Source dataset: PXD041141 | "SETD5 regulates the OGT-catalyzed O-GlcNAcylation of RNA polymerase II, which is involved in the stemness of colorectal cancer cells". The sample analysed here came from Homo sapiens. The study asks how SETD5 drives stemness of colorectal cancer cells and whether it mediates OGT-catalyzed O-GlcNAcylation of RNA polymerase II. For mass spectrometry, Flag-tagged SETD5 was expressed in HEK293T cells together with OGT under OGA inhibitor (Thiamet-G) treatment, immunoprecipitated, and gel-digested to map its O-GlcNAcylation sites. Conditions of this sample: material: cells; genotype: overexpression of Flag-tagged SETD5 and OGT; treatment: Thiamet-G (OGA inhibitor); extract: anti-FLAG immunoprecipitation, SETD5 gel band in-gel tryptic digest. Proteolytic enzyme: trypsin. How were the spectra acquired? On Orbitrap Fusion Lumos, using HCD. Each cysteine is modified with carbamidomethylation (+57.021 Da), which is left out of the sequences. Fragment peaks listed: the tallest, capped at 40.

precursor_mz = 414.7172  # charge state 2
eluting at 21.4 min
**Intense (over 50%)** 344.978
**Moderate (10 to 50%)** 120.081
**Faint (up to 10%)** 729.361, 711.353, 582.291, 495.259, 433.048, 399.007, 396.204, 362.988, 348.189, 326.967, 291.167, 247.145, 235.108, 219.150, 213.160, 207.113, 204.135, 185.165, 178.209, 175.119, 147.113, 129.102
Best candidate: VFSFGSGK (prob. 99%)
Formula: C39H57N9O11 | Error: +2.5 ppm | Intensity explained: 29% | Residues the ladder does not order: none
Interpreted peaks: 147.113 [y1] | 204.135 [y2] | 291.167 [y3] | 348.189 [y4] | 495.259 [y5] | 582.291 [y6] | 729.361 [y7] | 247.145 [b2] | 129.102 [y1-H2O] | 711.353 [y7-H2O] | 219.150 [a2] | 120.081 [imm(F)]